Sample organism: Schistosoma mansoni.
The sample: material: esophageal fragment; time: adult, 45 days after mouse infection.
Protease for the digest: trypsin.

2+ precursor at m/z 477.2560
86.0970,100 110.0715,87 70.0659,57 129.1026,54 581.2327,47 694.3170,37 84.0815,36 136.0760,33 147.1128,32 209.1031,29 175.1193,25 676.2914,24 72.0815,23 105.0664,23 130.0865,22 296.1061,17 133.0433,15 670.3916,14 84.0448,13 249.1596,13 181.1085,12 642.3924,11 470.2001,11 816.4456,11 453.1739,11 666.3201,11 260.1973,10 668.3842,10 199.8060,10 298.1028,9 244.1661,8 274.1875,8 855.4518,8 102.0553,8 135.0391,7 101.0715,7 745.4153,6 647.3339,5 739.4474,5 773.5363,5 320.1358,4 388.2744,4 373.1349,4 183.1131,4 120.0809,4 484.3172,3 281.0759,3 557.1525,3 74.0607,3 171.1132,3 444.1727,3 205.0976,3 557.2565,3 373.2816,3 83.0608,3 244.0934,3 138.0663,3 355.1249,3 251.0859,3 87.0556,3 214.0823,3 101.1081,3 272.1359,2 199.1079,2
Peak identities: 147.11 y1; 260.20 y2; 373.28 y3; 745.42 y6; 816.45 y7; 209.10 b2; 453.17 b4; 581.23 b5; 694.32 b6; 129.10 y1-H2O; 130.09 y1-NH3; 484.32 y4-NH3; 320.14 b3-H2O; 181.11 a2; 666.32 a6; 244.09 int. DQ; 355.12 int. EDQ-H2O; 373.13 int. EDQ; 444.17 int. AEDQ; 84.04 imm E-H2O; 84.08 imm K-NH3; 86.10 imm L/I; 101.07 imm Q; 101.11 imm K; 102.06 imm E; 110.07 imm H
Proposed sequence: HAEDQLLK
Confidence: 99%
Close rivals: n/a
Mods: none | Formula: C41H68N12O14 | Calculated monoisotopic mass: 952.4978 Da | Error: -0.4 ppm | Species: Schistosoma mansoni | Neutral mass: 952.497 Da